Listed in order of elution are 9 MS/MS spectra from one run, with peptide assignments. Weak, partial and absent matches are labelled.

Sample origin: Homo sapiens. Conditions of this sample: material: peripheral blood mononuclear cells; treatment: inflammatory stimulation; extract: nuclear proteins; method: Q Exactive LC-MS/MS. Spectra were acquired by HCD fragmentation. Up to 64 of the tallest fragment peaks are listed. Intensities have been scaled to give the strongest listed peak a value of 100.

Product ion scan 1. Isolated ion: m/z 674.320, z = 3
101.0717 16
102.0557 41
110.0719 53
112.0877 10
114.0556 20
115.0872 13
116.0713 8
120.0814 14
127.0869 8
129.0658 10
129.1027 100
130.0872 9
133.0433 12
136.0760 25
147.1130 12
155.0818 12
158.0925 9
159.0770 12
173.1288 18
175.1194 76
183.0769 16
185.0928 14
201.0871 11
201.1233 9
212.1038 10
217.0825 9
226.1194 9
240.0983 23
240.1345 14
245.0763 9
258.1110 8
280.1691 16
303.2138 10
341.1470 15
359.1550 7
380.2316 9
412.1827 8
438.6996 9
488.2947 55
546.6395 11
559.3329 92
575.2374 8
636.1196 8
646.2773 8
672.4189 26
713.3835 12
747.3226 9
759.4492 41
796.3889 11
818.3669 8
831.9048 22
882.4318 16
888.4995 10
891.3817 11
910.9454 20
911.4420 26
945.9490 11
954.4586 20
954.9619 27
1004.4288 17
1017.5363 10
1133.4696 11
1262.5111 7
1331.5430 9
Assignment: (+42.01)-ASGTASRSEDEESLAGQKR (very high, 99%)
Formula: C79H133N27O35
Calculated monoisotopic mass: 2019.9457 Da
Source protein: Microspherule protein 1 (MCRS1, Q96EZ8)
Location: 15-33
Taxon: Homo sapiens
Ion assignments: imm. Q = 101.0717, imm. E = 102.0557, imm. R-NH3 = 112.0877, b1+ = 114.0556, int. AG = 129.0658, y1-NH3+ = 158.0925, int. GT = 159.0770, int. SL-CO = 173.1288, y1+ = 175.1194, b2-H2O+ = 183.0769, b2+ = 201.0871, int. SL = 201.1233, int. SE = 217.0825, b3-H2O+ = 240.0983, int. ED = 245.0763, b3+ = 258.1110, y5++ = 280.1691, y2+ = 303.2138, b4-H2O+ = 341.1470, b4+ = 359.1550, y7++ = 380.2316, b5-H2O+ = 412.1827, y4+ = 488.2947, y5+ = 559.3329, y6+ = 672.4189, y7+ = 759.4492, y14++ = 796.3889, y15++ = 831.9048, y16++ = 882.4318, y8+ = 888.4995, y17++ = 910.9454, y17++ isotope = 911.4420, y18-NH3++ = 945.9490, y18++ = 954.4586, y18++ isotope = 954.9619, b10+ = 1004.4288, y9+ = 1017.5363, b11+ = 1133.4696, b12+ = 1262.5111, b13-H2O+ = 1331.5430

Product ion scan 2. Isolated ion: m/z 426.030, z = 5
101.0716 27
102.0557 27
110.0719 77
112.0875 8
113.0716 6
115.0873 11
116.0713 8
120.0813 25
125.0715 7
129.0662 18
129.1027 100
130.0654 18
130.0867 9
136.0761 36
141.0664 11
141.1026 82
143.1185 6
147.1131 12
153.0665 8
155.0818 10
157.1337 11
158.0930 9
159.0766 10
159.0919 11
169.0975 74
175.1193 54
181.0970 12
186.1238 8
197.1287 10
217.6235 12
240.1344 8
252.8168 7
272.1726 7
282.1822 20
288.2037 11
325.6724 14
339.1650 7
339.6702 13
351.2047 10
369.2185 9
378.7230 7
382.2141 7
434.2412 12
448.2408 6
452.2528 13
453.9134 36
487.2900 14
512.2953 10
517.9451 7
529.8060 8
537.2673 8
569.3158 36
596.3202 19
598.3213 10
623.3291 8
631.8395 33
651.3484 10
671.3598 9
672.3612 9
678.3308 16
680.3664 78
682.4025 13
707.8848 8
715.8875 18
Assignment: PALSTQPAPASREHLGSHIR as its M+1 isotope (high, 90%)
Formula: C91H149N31O28
Calculated monoisotopic mass: 2124.1188 Da
Source protein: Pro-interleukin-16 (IL16, Q14005)
Location: 812-831
Taxon: Homo sapiens
Ion assignments: imm. Q = 101.0716, imm. E = 102.0557, imm. H = 110.0719, imm. R-NH3 = 112.0875, int. AS-H2O = 141.0664, a2+ = 141.1026, y1-NH3+ = 158.0930, int. AS = 159.0766, b2+ = 169.0975, y1+ = 175.1193, int. APA = 240.1344, b3+ = 282.1822, y2+ = 288.2037, b4-H2O+ = 351.2047, b4+ = 369.2185, b5-H2O+ = 452.2528, y12+++ = 453.9134, y4+ = 512.2953, y5+ = 569.3158, y10++ = 596.3202, b6+ = 598.3213, y11-NH3++ = 623.3291, y11++ = 631.8395, y12-H2O++ = 671.3598, int. PASREH = 678.3308, y12++ = 680.3664, y6+ = 682.4025, y13++ = 715.8875

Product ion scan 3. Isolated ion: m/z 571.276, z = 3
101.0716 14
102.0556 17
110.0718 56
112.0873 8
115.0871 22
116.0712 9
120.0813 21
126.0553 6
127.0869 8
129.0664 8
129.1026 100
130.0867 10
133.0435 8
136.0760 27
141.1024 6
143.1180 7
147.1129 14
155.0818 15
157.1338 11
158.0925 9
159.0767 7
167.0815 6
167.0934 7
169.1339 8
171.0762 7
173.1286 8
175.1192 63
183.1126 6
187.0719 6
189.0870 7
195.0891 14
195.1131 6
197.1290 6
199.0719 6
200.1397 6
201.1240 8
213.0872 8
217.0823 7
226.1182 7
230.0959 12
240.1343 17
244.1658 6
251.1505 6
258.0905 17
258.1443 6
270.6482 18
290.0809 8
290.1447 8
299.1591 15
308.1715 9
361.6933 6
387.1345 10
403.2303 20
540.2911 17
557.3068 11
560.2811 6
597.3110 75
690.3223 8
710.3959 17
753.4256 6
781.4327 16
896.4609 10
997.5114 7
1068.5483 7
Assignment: PC(+57.02)EKEATDAIGHLDR (very high, 99%)
Formula: C70H114N22O26S
Calculated monoisotopic mass: 1710.7995 Da
Source protein: Interleukin enhancer-binding factor 3 (ILF3, Q12906)
Location: 294-308
Taxon: Homo sapiens
Ion assignments: imm. E = 102.0556, imm. H = 110.0718, imm. R-NH3 = 112.0873, imm. C(cam) = 133.0435, y1-NH3+ = 158.0925, int. DA-CO = 159.0767, int. GH-CO = 167.0934, y1+ = 175.1192, int. DA = 187.0719, int. TD-CO = 189.0870, int. GH = 195.0891, int. TD-H2O = 199.0719, int. TD = 217.0823, a2+ = 230.0959, int. EK-H2O = 240.1343, int. HL = 251.1505, b2+ = 258.0905, int. EK = 258.1443, y4++ = 270.6482, int. C(+57.02)E = 290.0809, y2+ = 290.1447, y5++ = 299.1591, int. IGH = 308.1715, b3+ = 387.1345, y3+ = 403.2303, y4+ = 540.2911, y5+ = 597.3110, y6+ = 710.3959, y7+ = 781.4327, y8+ = 896.4609, y9+ = 997.5114, y10+ = 1068.5483

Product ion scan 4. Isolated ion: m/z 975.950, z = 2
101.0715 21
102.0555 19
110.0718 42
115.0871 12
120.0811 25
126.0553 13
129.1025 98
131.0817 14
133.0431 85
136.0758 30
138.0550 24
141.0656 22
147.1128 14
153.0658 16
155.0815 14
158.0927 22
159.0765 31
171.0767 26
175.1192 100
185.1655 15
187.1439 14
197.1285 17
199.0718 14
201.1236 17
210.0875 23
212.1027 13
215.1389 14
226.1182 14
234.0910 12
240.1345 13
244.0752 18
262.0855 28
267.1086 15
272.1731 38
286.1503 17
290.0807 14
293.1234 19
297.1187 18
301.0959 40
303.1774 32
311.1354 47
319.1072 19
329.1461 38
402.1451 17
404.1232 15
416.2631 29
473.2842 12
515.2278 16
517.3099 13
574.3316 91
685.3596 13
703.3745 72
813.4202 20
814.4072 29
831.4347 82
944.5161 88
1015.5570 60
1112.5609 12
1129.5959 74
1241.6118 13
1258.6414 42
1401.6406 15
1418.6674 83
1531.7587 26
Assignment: GTC(+57.02)TLC(+57.02)ENALQEGTLQR (very high, 99%)
Formula: C77H131N25O30S2
Calculated monoisotopic mass: 1949.8935 Da
Source protein: Perforin-1 (PRF1, P14222)
Location: 71-87
Taxon: Homo sapiens
Ion assignments: imm. Q = 101.0715, imm. E = 102.0555, a2+ = 131.0817, imm. C(cam) = 133.0431, b2-H2O+ = 141.0656, y1-NH3+ = 158.0927, b2+ = 159.0765, y1+ = 175.1192, int. TL-CO = 187.1439, int. TL-H2O = 197.1285, int. TL = 215.1389, int. TC(+57.02)-CO = 234.0910, int. TC(+57.02)-H2O = 244.0752, int. TC(+57.02) = 262.0855, y2-NH3+ = 286.1503, int. C(+57.02)E = 290.0807, b3-H2O+ = 301.0959, y2+ = 303.1774, b3+ = 319.1072, b4-H2O+ = 402.1451, int. C(+57.02)EN = 404.1232, y3+ = 416.2631, b5-H2O+ = 515.2278, y4+ = 517.3099, y5+ = 574.3316, y6-H2O+ = 685.3596, y6+ = 703.3745, y7-H2O+ = 813.4202, y7-NH3+ = 814.4072, y7+ = 831.4347, y8+ = 944.5161, y9+ = 1015.5570, y10-NH3+ = 1112.5609, y10+ = 1129.5959, y11-NH3+ = 1241.6118, y11+ = 1258.6414, y12-NH3+ = 1401.6406, y12+ = 1418.6674, y13+ = 1531.7587

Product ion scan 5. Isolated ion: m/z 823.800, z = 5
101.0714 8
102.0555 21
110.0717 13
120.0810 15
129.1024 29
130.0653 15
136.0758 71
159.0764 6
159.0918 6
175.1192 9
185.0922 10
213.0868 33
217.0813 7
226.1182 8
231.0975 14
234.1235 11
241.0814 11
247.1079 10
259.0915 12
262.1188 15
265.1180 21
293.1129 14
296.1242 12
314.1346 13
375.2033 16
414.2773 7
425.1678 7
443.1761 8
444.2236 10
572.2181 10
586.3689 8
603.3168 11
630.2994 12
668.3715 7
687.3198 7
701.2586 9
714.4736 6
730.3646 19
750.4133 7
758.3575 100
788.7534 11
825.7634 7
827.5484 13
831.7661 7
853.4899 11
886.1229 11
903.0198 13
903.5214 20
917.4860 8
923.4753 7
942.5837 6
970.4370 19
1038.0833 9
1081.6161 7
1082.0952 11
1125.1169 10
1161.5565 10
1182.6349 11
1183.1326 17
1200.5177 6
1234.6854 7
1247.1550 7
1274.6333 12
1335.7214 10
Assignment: ASERWQPDTEEEYEDSSGNVVNKKTYEDLKRQGLL as its M+1 isotope (high, 90%)
Formula: C176H273N49O65
Calculated monoisotopic mass: 4112.9563 Da
Source protein: Splicing factor 3A subunit 3 (SF3A3, Q12874)
Location: 467-501
Taxon: Homo sapiens
Ion assignments: imm. Q = 101.0714, imm. E = 102.0555, imm. Y = 136.0758, b2+ = 159.0764, imm. W = 159.0918, int. PD-CO = 185.0922, int. PD = 213.0868, int. SE = 217.0813, int. QP = 226.1182, int. TE = 231.0975, int. EE-H2O = 241.0814, int. TY-H2O = 247.1079, int. EE = 259.0915, int. TY = 265.1180, int. EY = 293.1129, int. PDT-H2O = 296.1242, int. PDT = 314.1346, y7++ = 414.2773, int. PDTE = 443.1761, b4+ = 444.2236, int. PDTEE = 572.2181, y5+ = 586.3689, b5+ = 630.2994, y11++ = 668.3715, int. PDTEEE = 701.2586, y6+ = 714.4736, a6+ = 730.3646, y20+++ = 750.4133, b6+ = 758.3575, y21+++ = 788.7534, y7+ = 827.5484, y22+++ = 831.7661, y14++ = 853.4899, y23+++ = 886.1229, y15++ = 903.0198, y15++ isotope = 903.5214, y8+ = 942.5837, b8+ = 970.4370, y18++ = 1038.0833, y19++ = 1081.6161, y20++ = 1125.1169, y21++ = 1182.6349, y21++ isotope = 1183.1326, b10+ = 1200.5177, y10+ = 1234.6854, y22++ = 1247.1550, y11+ = 1335.7214

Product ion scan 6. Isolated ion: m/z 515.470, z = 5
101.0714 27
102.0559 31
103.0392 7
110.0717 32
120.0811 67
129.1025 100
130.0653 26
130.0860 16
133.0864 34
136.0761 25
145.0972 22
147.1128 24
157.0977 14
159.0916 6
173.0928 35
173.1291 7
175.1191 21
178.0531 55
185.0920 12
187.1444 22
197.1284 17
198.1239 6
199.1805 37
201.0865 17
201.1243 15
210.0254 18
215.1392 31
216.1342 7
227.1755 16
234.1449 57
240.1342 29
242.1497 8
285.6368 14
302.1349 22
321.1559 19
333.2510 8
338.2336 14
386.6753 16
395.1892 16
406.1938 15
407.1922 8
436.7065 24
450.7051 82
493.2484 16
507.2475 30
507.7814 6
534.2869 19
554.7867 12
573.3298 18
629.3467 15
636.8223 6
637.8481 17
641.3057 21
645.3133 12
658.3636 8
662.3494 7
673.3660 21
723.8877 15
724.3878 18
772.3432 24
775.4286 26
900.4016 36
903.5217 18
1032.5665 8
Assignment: PSFTHAMQLLTAEIEKIQKGDSK as its M+1 isotope (high, 90%)
Formula: C113H186N30O36S
Calculated monoisotopic mass: 2571.3367 Da
Source protein: KH domain-containing, RNA-binding, signal transduction-associated protein 1 (KHDRBS1, Q07666)
Location: 116-138
Taxon: Homo sapiens
Ion assignments: imm. Q = 101.0714, imm. E = 102.0559, imm. H = 110.0717, imm. F = 120.0811, y1-H2O+ = 129.1025, y1-NH3+ = 130.0860, int. TA-CO = 145.0972, y1+ = 147.1128, a2+ = 157.0977, int. TA = 173.0928, b2+ = 185.0920, int. LT-CO = 187.1444, int. LT-H2O = 197.1284, int. LL-CO = 199.1805, int. AE = 201.0865, int. LT = 215.1392, y2-H2O+ = 216.1342, int. LL = 227.1755, y2+ = 234.1449, int. QL = 242.1497, b5++ = 285.6368, int. TAE = 302.1349, b6++ = 321.1559, b7++ = 386.6753, y4+ = 406.1938, b8++ = 450.7051, b9++ = 507.2475, y9-H2O++ = 507.7814, y5+ = 534.2869, b10-H2O++ = 554.7867, y10++ = 573.3298, y11++ = 637.8481, b6+ = 641.3057, y6-NH3+ = 645.3133, y6+ = 662.3494, y12++ = 673.3660, y13++ = 723.8877, y13++ isotope = 724.3878, b7+ = 772.3432, y7+ = 775.4286, b8+ = 900.4016, y8+ = 903.5217, y9+ = 1032.5665

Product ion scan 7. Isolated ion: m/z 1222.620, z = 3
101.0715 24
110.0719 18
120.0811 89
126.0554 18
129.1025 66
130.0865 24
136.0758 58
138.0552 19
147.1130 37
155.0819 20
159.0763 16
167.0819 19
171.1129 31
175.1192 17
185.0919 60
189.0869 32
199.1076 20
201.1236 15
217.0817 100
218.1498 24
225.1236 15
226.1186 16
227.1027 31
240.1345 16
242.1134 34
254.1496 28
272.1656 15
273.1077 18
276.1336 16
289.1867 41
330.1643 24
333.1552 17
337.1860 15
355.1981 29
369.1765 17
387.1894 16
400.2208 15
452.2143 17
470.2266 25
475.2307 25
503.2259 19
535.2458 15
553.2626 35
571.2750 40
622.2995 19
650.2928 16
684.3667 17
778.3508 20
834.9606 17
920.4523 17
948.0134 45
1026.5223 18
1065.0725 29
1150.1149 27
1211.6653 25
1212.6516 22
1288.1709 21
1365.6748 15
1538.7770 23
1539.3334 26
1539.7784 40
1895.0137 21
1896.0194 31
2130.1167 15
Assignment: SELGTTPSGGGFFQGISFPEISTRPPLGSTELQAAK as its M+1 isotope (moderate, 70%) or SELGTTPSGGGFFQ(+0.98)GISFPEISTRPPLGSTELQAAK (very low, 15%)
Source protein: Lamina-associated polypeptide 2, isoform alpha (TMPO, P42166)
Location: 207-242
Taxon: Homo sapiens
Ion assignments for the first candidate: imm. Q = 101.0715, imm. F = 120.0811, y1-H2O+ = 129.1025, y1-NH3+ = 130.0865, y1+ = 147.1130, int. GT = 159.0763, int. PS-H2O = 167.0819, int. LG = 171.1129, int. PS = 185.0919, a2+ = 189.0869, int. TP = 199.1076, y2-NH3+ = 201.1236, b2+ = 217.0817, y2+ = 218.1498, int. PE = 227.1027, int. PSG = 242.1134, y3-NH3+ = 272.1656, int. FQ = 276.1336, y3+ = 289.1867, b3+ = 330.1643, int. FQG = 333.1552, int. PLGS = 355.1981, b4-H2O+ = 369.1765, b4+ = 387.1894, y4-NH3+ = 400.2208, b5-H2O+ = 470.2266, int. PSGGGF = 503.2259, b6-H2O+ = 571.2750, int. PEISTR = 684.3667, y16++ = 834.9606, y18++ = 948.0134, y20++ = 1065.0725, y22++ = 1150.1149, y12+ = 1211.6653, y30++ = 1538.7770, y18+ = 1895.0137, y18+ isotope = 1896.0194

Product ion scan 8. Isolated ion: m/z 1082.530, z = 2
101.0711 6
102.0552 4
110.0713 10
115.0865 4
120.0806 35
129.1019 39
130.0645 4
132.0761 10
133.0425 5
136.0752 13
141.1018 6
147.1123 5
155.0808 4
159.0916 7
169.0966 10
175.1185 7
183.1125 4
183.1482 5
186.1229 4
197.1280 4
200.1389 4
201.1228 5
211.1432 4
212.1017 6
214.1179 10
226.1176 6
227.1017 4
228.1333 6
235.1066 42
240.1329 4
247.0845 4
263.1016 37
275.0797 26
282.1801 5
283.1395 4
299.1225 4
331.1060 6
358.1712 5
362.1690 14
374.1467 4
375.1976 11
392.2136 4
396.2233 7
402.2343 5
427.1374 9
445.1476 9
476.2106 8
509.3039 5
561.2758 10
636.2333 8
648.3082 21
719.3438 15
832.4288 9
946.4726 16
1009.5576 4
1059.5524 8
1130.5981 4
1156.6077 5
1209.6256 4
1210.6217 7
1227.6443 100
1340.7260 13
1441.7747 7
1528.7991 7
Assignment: DFVNC(+57.02)STLPALNLASWREA (very high, 99%)
Formula: C95H146N26O30S
Calculated monoisotopic mass: 2163.0419 Da
Source protein: Myeloperoxidase (MPO, P05164)
Location: 726-744
Taxon: Homo sapiens
Ion assignments: imm. E = 102.0552, imm. F = 120.0806, imm. C(cam) = 133.0425, int. PA-CO = 141.1018, imm. W = 159.0916, int. PA = 169.0966, int. LP-CO = 183.1482, int. VN-CO = 186.1229, int. LN-CO = 200.1389, int. LP = 211.1432, int. VN = 214.1179, int. LN = 228.1333, a2+ = 235.1066, int. NC(+57.02)-CO = 247.0845, b2+ = 263.1016, int. NC(+57.02) = 275.0797, int. LPA = 282.1801, y3-NH3+ = 358.1712, b3+ = 362.1690, int. VNC(+57.02) = 374.1467, y3+ = 375.1976, int. PALN = 396.2233, b4+ = 476.2106, int. PALNL = 509.3039, y4+ = 561.2758, y5+ = 648.3082, y6+ = 719.3438, y7+ = 832.4288, y8+ = 946.4726, y9+ = 1059.5524, y10+ = 1130.5981, y11-H2O+ = 1209.6256, y11-NH3+ = 1210.6217, y11+ = 1227.6443, y12+ = 1340.7260, y13+ = 1441.7747, y14+ = 1528.7991

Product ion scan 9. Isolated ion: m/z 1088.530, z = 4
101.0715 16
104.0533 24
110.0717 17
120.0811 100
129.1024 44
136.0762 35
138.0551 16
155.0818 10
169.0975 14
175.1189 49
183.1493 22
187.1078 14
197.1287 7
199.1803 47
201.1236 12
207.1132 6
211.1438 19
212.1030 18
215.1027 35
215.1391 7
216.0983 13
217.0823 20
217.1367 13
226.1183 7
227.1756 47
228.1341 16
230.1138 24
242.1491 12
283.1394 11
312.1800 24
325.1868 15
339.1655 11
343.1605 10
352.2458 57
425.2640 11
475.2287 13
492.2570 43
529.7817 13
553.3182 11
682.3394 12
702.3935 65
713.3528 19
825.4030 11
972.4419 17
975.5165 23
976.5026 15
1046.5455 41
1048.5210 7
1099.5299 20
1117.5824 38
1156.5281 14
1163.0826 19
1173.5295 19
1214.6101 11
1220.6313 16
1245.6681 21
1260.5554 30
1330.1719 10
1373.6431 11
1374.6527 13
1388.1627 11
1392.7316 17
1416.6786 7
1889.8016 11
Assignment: M(+15.99)ELREAFAKVDTDGNGYISFNELNDLFKAAC(+57.02)LPLPGYR (low, 60%) or another sequence or form (low, 40%)
Ion assignments: imm. M = 104.0533, imm. F = 120.0811, imm. Y = 136.0762, y1+ = 175.1189, int. LND = 343.1605, y4-NH3+ = 475.2287, y4+ = 492.2570, y6+ = 702.3935, y8+ = 975.5165, y9+ = 1046.5455, y10+ = 1117.5824, y20++ = 1163.0826, y11+ = 1245.6681